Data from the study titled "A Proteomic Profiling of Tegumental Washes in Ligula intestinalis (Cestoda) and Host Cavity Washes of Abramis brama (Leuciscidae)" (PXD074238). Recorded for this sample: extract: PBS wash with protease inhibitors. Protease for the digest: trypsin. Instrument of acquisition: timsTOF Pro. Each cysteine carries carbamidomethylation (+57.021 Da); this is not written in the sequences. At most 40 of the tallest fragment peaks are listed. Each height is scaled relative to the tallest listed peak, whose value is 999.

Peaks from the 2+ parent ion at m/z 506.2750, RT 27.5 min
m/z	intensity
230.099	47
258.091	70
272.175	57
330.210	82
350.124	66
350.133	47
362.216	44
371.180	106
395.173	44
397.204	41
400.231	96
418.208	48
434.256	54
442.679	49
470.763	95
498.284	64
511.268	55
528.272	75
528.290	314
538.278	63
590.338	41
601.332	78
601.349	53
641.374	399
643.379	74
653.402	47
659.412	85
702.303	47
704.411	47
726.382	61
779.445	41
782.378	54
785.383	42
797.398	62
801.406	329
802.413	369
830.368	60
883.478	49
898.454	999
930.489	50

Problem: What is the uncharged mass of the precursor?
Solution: M = (m/z − 1.00728) × 2 = 1010.535 Da.

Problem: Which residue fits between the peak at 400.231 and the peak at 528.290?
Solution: The difference is 128.059, which corresponds to glutamine (Q), residue mass 128.059.

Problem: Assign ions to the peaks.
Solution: int. PC at 258.091, y2 at 272.175, b3 at 371.180, y3 at 400.231, y4-NH3 at 511.268, y4 at 528.290, y5 at 641.374, y6 at 801.406, y7 at 898.454

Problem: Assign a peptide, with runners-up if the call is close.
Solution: IPCIQQPR
P(correct): 0.99
Runners-up: n/a

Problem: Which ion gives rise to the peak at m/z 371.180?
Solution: Assignment for m/z 371.180: b3, i.e. the first 3 residues (IPC), charge 1+.